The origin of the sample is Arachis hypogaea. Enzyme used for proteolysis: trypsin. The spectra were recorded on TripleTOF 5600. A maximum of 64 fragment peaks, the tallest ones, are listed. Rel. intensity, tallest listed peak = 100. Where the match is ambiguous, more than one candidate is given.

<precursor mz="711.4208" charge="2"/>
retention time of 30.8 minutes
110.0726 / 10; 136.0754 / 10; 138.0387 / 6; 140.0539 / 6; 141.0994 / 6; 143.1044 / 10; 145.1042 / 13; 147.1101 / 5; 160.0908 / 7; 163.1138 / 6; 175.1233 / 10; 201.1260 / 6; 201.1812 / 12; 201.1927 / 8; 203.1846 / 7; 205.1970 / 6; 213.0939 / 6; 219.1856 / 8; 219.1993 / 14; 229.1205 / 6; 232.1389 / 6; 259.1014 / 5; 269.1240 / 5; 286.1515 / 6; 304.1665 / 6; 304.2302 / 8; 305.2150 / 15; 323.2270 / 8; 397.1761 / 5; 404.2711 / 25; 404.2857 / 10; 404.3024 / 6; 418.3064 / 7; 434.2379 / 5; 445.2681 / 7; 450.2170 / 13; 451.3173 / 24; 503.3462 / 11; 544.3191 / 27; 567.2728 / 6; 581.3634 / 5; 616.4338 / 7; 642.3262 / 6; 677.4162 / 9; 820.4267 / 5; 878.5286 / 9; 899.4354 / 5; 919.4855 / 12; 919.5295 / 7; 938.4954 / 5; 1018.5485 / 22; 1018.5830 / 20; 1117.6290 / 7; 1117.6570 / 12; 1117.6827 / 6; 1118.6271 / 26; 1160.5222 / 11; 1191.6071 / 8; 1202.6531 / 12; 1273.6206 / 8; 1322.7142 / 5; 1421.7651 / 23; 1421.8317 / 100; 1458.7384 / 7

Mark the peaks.
544.3191,y4
919.4855,y7
1018.5830,y8
404.2857,b1
503.3462,b2
616.4338,b3
878.5286,b5
286.1515,y2-NH3
642.3262,y5-NH3
305.2150,tag ion

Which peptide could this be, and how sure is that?
(+304.21)-VVIFDLQQR [secure]

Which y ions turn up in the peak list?
y4, y7 and y8.

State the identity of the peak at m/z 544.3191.
The peak at m/z 544.3191 is the ion y4, which here means the last 4 residues (LQQR), charge 1+.

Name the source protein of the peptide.
Coatomer subunit alpha (Ahy_A09g042704, A0A445BGN3), residues 473 to 481 (other genes whose proteins hold it: 2).